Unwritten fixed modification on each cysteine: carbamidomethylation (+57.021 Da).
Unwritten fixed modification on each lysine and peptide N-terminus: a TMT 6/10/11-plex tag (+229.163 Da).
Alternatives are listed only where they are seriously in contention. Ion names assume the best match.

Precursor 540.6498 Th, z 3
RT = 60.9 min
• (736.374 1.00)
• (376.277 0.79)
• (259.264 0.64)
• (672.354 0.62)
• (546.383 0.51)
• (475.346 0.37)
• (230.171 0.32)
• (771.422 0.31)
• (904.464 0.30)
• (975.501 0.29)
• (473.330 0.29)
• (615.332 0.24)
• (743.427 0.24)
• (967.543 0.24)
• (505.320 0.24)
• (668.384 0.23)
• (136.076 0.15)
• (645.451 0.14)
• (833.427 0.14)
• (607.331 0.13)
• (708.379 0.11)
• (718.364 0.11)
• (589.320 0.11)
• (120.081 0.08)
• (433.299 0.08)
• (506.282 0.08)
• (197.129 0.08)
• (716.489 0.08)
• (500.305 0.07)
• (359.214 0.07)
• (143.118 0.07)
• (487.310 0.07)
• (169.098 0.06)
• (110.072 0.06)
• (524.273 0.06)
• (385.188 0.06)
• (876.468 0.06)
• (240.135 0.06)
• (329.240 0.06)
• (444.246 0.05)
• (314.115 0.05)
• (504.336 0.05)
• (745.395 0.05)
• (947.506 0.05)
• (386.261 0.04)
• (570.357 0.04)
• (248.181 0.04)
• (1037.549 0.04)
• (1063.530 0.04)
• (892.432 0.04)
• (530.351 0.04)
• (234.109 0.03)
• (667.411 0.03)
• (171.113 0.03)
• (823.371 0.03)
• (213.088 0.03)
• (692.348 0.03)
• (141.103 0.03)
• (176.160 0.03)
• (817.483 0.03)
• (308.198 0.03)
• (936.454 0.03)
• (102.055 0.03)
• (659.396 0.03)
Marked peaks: 102.055 -> E immonium | 120.081 -> F immonium | 141.103 -> internal PA-CO | 143.118 -> internal AV-CO | 169.098 -> internal PA | 171.113 -> internal AV | 230.171 -> cleaved tag | 240.135 -> internal PAA | 359.214 -> b(1) | 376.277 -> y(1) | 475.346 -> y(2) | 506.282 -> b(2) | 546.383 -> y(3) | 589.320 -> b(3)-H2O | 607.331 -> b(3) | 645.451 -> y(4) | 708.379 -> a(4) | 716.489 -> y(5) | 718.364 -> b(4)-H2O | 736.374 -> b(4) | 833.427 -> b(5) | 876.468 -> a(6) | 904.464 -> b(6) | 947.506 -> a(7) | 975.501 -> b(7)
Ranked matches:
1. EFTEPAAVAVK 99%
Mods: only the fixed ones
Chemical formula: C69[13C]8H124N14[15N]2O21
Theoretical neutral mass: 1618.9336 Da
Precursor error: -3.7 ppm
Share of listed intensity explained: 53%
Cleavages seen: 10 of 10
From protein: Bifunctional purine biosynthesis protein PurH (purH, P12048)
Protein positions: 264-274
Neutral mass: 1618.928 Da
Order not shown by the fragments: none

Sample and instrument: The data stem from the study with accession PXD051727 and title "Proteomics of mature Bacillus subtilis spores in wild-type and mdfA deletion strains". The analysed material came from Bacillus subtilis PY79. Experimental condition: strain: PY79; material: mature spores; extract: high pH reversed-phase peptide fraction; fraction: 3. Digest: trypsin. Instrument: Orbitrap Fusion.